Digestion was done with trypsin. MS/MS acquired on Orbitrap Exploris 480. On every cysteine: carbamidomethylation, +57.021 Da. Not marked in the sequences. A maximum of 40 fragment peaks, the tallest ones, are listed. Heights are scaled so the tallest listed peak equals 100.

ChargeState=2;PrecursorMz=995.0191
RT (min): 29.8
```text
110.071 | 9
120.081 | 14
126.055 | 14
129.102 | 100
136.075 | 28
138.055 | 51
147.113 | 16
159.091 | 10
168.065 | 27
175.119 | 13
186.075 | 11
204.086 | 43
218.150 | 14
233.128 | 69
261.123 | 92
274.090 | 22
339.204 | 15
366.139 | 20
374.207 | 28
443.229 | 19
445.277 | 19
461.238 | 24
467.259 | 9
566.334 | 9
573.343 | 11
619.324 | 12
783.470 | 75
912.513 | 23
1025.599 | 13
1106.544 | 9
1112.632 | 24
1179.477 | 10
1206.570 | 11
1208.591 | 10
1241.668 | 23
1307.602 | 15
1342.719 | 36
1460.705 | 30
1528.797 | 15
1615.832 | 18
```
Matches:
1) PYLSWTESLEPLQGAVAK, 99%
Precursor error: -0.9 ppm
Order not fixed by the main ion series: P1-Y2, P11-Q13, G14-V16
Annotation: 147.113 [y_1 +K], 218.150 [y_2 +A], 445.277 [y_5 +GAV], 783.470 [y_8 +PLQ], 912.513 [y_9 +E], 1025.599 [y_10 +L], 1112.632 [y_11 +S], 1241.668 [y_12 +E], 1342.719 [y_13 +T], 1528.797 [y_14 +W], 1615.832 [y_15 +S], 261.123 [b_2 +PY], 374.207 [b_3 +L], 461.238 [b_4 +S], 1206.570 [b_10], 129.102 [y_1-H2O], 443.229 [b_4-H2O], 233.128 [a_2], 339.204 [internal PLQ], 467.259 [internal PLQGA], 136.075 [imm(Y)], 159.091 [imm(W)]